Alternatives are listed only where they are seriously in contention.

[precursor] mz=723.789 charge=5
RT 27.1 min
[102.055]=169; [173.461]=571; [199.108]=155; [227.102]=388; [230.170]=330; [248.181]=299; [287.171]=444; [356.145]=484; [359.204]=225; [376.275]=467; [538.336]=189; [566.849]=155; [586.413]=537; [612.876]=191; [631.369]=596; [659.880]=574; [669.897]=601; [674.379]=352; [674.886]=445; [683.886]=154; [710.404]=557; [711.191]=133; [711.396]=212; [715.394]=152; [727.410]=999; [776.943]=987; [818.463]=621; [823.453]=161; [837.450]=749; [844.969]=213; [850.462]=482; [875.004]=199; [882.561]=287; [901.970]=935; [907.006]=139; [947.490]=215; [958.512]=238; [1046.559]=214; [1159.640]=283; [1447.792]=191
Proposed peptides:
1. (+229.16)-K(+229.16)LNFNGEGEPEELM(+15.99)VDNWRPAQPLK(+229.16) - secure
Chemical formula: C153[13C]12H259N38[15N]3O47S; Calculated mass: 3613.9171 Da; Matched intensity: 71%; Cleavages seen: 15 of 24; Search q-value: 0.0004; Protein match: Carbonic anhydrase 2 (CA2, P00918); Residues: 227-251; Taxon: Homo sapiens
Identified fragments:
376.28: y1
586.41: y3
882.56: y6
612.88: y8++
669.90: y9++
727.41: y10++
776.94: y11++
850.46: y12++
907.01: y13++
538.34: b5++
566.85: b6++
631.37: b7++
659.88: b8++
1447.79: b9
837.45: b11++
901.97: b12++
958.51: b13++
818.46: y12-CH4SO++
875.00: y13-CH4SO++
715.39: b9-H2O++
199.11: int EP-CO
227.10: int EP
356.15: int EPE
102.06: immonium E
230.17: whole tag

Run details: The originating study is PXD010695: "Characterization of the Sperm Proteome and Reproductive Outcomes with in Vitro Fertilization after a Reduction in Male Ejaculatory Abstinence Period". The sample was sourced from Homo sapiens. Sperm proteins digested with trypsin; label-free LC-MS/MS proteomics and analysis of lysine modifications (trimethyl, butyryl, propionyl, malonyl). Conditions of this sample: material: sperm from semen; clinical group: normal. The protease here was trypsin. For these measurements the instrument was Orbitrap Fusion and fragmentation was done by HCD.